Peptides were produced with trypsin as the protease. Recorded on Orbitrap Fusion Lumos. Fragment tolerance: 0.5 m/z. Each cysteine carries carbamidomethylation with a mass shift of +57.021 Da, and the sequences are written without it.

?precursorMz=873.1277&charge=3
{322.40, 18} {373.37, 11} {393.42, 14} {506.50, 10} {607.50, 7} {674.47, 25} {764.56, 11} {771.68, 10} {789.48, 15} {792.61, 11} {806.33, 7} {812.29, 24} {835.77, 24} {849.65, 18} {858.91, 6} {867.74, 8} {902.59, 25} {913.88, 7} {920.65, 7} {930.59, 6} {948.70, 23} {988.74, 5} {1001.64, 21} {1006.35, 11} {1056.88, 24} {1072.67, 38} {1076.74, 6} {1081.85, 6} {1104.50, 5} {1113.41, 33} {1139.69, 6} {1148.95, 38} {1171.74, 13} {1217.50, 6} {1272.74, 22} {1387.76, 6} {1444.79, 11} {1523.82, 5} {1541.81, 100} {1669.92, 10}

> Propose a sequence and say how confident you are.
LAHALTNAGVKPGDTVAVLDWDTPR - firm, 99%

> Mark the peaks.
| m/z | ion |
|---|---|
| 373.37 | y3 |
| 674.47 | y5 |
| 789.48 | y6 |
| 902.59 | y7 |
| 1001.64 | y8 |
| 1072.67 | y9 |
| 1171.74 | y10 |
| 1272.74 | y11 |
| 1387.76 | y12 |
| 1444.79 | y13 |
| 1541.81 | y14 |
| 771.68 | y14(2+) |
| 1669.92 | y15 |
| 835.77 | y15(2+) |
| 913.88 | y17(2+) |
| 1006.35 | y19(2+) |
| 1113.41 | y21(2+) |
| 1148.95 | y22(2+) |
| 1217.50 | y23(2+) |
| 322.40 | b3 |
| 393.42 | b4 |
| 506.50 | b5 |
| 607.50 | b6 |
| 792.61 | b8 |
| 849.65 | b9 |
| 948.70 | b10 |
| 1076.74 | b11 |
| 858.91 | b18(2+) |
| 1523.82 | y14-H2O |
| 1139.69 | y22-H2O(2+) |
| 930.59 | b10-H2O |
| 920.65 | a10 |
| 764.56 | a8 or b16-H2O(2+) |
| 1056.88 | y20(2+) or b21-H2O(2+) |

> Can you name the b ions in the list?
b3, b4, b5, b6, b8, b9, b10, b11 and b18.